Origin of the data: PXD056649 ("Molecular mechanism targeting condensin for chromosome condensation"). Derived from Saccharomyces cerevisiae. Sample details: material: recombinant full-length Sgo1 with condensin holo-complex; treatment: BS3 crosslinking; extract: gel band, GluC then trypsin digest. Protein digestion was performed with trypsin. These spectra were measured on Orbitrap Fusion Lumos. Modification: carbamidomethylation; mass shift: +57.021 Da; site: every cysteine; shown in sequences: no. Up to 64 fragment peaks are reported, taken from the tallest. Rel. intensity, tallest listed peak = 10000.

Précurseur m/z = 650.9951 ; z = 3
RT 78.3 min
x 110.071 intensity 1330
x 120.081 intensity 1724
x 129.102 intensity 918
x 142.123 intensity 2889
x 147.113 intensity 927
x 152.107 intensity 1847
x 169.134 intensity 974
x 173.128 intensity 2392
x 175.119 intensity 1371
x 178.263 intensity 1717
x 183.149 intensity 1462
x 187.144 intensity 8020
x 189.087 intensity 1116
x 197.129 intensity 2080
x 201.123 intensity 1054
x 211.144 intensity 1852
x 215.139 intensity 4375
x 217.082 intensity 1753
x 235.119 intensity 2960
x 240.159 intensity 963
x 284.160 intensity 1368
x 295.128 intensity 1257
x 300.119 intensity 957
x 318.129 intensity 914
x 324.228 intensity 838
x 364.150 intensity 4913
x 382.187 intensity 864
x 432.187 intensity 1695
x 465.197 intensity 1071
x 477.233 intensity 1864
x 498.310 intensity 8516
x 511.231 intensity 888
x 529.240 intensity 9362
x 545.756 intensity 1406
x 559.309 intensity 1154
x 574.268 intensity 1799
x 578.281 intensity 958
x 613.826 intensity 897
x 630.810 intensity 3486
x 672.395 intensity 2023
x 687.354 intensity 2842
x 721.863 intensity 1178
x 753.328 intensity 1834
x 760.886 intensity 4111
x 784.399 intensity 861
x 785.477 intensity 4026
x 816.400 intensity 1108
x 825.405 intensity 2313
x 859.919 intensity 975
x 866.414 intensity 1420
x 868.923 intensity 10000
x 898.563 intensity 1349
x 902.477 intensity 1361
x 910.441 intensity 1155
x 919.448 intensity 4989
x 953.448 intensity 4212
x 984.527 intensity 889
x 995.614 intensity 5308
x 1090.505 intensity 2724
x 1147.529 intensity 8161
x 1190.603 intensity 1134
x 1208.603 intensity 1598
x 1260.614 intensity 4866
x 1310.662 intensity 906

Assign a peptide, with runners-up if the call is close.
LTSEFIIGHSLSHPHFE [0.99]

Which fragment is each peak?
295.128: y2; 432.187: y3; 529.240: y4; 753.328: y6; 866.414: y7; 953.448: y8; 1090.505: y9; 545.756: y9^2; 1147.529: y10; 574.268: y10^2; 1260.614: y11; 630.810: y11^2; 687.354: y12^2; 760.886: y13^2; 825.405: y14^2; 868.923: y15^2; 919.448: y16^2; 215.139: b2; 578.281: b5; 511.231: y4-H2O; 816.400: y14-H2O^2; 859.919: y15-H2O^2; 910.441: y16-H2O^2; 197.129: b2-H2O; 284.160: b3-H2O; 187.144: a2; 173.128: internal-SL-CO; 189.087: internal-TS; 201.123: internal-SL; 217.082: internal-SE; 235.119: internal-HP; 300.119: internal-TSE-H2O; 318.129: internal-TSE; 364.150: internal-SEF; 382.187: internal-PHF; 465.197: internal-TSEF; 477.233: internal-SEFI; 110.071: immonium H; 120.081: immonium F

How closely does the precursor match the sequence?
The theoretical value, m/z 650.9951, yields a relative error of 0.0 ppm.

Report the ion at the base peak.
The signal at m/z 868.923 is annotated y15^2: the last 15 residues (SEFIIGHSLSHPHFE), charge 2+.

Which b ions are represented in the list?
b2 and b5.

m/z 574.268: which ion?
m/z 574.268 is due to y10^2, that is, the last 10 residues (GHSLSHPHFE), charge 2+.